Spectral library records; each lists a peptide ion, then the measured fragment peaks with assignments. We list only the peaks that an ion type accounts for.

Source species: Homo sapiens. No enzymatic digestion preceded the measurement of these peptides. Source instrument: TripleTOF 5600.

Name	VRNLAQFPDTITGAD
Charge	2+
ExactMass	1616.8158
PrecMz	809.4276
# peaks
(205.087, 215) <y2>;
(230.115, 260) <internal TGA>;
(239.148, 195) <b2-NH3>;
(262.099, 191) <y3>;
(314.134, 628) <internal PDT>;
(363.155, 214) <y4>;
(554.352, 257) <b5>;
(654.415, 228) <a6>;
(682.406, 1000) <b6>;
(707.394, 190) <b13 2+>;
(789.380, 268) <y8>;
(801.479, 755) <a7>;
(829.462, 887) <b7>;
(936.448, 279) <y9>;
(1041.544, 251) <b9>;
(1124.587, 262) <b10-H2O>;
(1142.601, 392) <b10>;
(1227.693, 445) <a11>;
(1255.689, 541) <b11>;
(1356.761, 228) <b12>
Confidence: 0.99

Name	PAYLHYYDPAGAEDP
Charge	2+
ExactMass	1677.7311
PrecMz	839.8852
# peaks
(110.073, 131) <immonium H>;
(116.072, 392) <y1>;
(136.076, 297) <immonium Y>;
(141.103, 98) <a2>;
(169.097, 181) <b2>;
(213.084, 144) <y2-H2O>;
(231.097, 364) <y2>;
(297.155, 101) <internal PAGA>;
(301.131, 108) <internal HY>;
(316.115, 94) <internal AED>;
(332.162, 293) <b3>;
(373.133, 104) <internal GAED>;
(414.214, 88) <internal YLH>;
(417.252, 103) <a4>;
(445.245, 170) <b4>;
(512.235, 195) <b8 2+>;
(541.227, 271) <y6-H2O>;
(554.313, 148) <a5>;
(579.224, 127) <internal HYYD>;
(582.306, 314) <b5>;
(624.787, 112) <b11 2+>;
(656.294, 114) <y7>;
(660.308, 147) <b12 2+>;
(717.367, 106) <a6>;
(745.362, 274) <b6>;
(782.341, 310) <b14 2+>;
(908.427, 180) <b7>;
(1005.462, 81) <b8-H2O>;
(1023.465, 1000) <b8>;
(1191.551, 87) <b10>;
(1248.577, 175) <b11>;
(1319.606, 94) <b12>;
(1448.660, 81) <b13>
Confidence: 0.99

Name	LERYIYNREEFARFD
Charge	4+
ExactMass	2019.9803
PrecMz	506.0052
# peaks
(112.085, 56) <immonium R-NH3>;
(120.079, 262) <immonium F>;
(136.074, 329) <immonium Y>;
(215.135, 71) <a2>;
(399.234, 152) <b3>;
(420.185, 41) <y3-NH3>;
(437.209, 67) <y3>;
(508.247, 98) <y4>;
(534.297, 185) <a4>;
(562.299, 178) <b4>;
(637.315, 135) <y5-H2O>;
(647.390, 478) <a5>;
(655.324, 169) <y5>;
(675.388, 165) <b5>;
(784.358, 38) <y6>;
(913.404, 62) <y7>;
(1010.993, 393) <p 2+>;
(1183.542, 293) <y9>;
(1329.562, 114) <y10-NH3>;
(1346.606, 833) <y10>;
(1366.680, 92) <b10>;
(1778.857, 262) <y13>;
(1889.858, 117) <y14-H2O>;
(1907.903, 1000) <y14>
Confidence: 0.99

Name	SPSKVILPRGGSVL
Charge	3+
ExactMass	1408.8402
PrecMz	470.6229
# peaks
(132.102, 157) <y1>;
(157.097, 27) <a2>;
(185.091, 31) <b2>;
(198.121, 11) <internal SK-H2O>;
(216.134, 30) <internal SK>;
(272.123, 18) <b3>;
(313.185, 23) <internal PSK>;
(343.202, 11) <y7 2+>;
(400.222, 35) <b4>;
(455.239, 20) <internal PRGGS>;
(481.281, 30) <b5-H2O>;
(499.289, 77) <b5>;
(554.305, 33) <internal PRGGSV>;
(584.374, 12) <a6>;
(612.373, 67) <b6>;
(653.407, 18) <y13-NH3 2+>;
(667.395, 22) <y7-H2O>;
(685.400, 119) <y7>;
(697.461, 26) <a7>;
(725.459, 76) <b7>;
(780.476, 69) <y8-H2O>;
(1092.655, 19) <b11>;
(1151.683, 22) <a12>;
(1161.662, 75) <b12-H2O>;
(1179.684, 309) <b12>;
(1250.762, 234) <a13>;
(1260.749, 100) <b13-H2O>;
(1278.740, 1000) <b13>;
(1409.850, 347) <p>
Confidence: 0.99